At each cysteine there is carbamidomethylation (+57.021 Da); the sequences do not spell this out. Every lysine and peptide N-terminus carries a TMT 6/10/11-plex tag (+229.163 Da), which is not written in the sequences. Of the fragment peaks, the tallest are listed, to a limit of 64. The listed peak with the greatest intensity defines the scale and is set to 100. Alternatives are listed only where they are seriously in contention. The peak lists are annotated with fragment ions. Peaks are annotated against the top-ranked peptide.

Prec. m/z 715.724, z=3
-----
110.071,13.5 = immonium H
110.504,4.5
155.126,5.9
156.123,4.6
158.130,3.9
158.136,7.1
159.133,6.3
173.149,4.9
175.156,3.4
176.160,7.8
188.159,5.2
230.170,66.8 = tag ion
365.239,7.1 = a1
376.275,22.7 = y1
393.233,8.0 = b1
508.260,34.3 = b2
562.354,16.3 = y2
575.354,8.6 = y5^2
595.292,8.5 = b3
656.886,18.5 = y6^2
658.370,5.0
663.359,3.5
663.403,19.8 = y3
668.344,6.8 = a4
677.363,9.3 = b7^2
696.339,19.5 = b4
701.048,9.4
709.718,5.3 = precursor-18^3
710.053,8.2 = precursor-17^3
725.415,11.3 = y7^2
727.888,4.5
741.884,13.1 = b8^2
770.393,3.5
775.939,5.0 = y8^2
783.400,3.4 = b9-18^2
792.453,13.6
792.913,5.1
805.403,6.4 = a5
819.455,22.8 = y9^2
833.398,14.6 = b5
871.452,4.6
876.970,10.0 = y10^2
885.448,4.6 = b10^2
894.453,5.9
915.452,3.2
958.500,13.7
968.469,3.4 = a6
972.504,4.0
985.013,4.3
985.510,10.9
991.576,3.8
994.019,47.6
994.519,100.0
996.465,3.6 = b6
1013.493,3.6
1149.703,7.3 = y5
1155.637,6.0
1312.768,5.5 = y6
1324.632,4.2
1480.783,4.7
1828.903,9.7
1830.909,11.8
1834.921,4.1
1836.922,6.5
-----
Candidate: YDSTHYKETWK
Posterior probability: 99%
Also possible: none close
PTMs: only the fixed ones
Calculated mass: 2144.1511 Da
Share of listed intensity explained: 53%
Bond coverage: 10 of 10
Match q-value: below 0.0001
From protein: Aldo-keto reductase family 1 member A1 (Akr1a1, Q9JII6)

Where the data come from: The sample comes from Mus musculus. Sample details: strain: C57BL/6N; sex: male and female mixed in TMT set. Digested with trypsin. Instrument = Orbitrap Exploris 240; fragmentation = HCD.